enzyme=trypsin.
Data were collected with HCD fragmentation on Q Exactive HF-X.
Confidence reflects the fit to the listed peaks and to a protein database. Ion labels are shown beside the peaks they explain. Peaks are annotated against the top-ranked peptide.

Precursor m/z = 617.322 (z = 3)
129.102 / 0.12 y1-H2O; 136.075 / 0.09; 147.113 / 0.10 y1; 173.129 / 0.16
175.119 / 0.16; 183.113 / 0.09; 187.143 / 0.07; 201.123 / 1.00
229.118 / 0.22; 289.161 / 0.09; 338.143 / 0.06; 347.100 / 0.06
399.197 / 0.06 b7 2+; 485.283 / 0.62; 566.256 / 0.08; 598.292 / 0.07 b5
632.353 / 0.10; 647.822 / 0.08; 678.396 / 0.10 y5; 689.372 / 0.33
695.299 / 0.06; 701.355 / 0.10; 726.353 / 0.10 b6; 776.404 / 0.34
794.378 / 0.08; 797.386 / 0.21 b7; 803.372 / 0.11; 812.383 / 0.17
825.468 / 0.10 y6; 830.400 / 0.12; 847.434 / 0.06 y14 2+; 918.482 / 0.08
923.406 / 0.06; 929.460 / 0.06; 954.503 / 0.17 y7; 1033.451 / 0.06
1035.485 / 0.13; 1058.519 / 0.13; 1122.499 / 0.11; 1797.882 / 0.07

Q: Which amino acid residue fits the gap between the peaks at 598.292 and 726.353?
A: The difference is 128.061, which corresponds to glutamine (Q), residue mass 128.059.

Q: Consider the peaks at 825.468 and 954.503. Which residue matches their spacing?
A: The spacing comes out at 129.035. That corresponds to glutamate (E), residue mass 129.043.

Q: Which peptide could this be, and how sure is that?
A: RPQTDQAVEFFIRDK
Confidence: 99%

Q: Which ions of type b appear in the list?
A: b5, b6 and b7.

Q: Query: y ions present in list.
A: y1, y5, y6, y7 and y14.

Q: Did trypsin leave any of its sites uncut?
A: 1 missed: after R13.